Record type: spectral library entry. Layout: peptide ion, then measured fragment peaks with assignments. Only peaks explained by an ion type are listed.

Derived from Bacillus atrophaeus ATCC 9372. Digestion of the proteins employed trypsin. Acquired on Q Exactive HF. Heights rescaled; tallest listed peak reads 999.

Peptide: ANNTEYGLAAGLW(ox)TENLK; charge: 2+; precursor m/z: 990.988
<peaks>
186.087 : 109 <b2>
216.097 : 129 <int. NT>
334.176 : 112 <int. YGL>
604.327 : 126 <y5>
788.392 : 999 <y6-H2O>
806.398 : 224 <y6>
863.373 : 103 <b8>
976.499 : 327 <y8>
1047.541 : 431 <y9>
1118.590 : 432 <y10>
1231.646 : 133 <y11>
1288.673 : 375 <y12>
1451.733 : 414 <y13>
</peaks>
Match probability: 0.90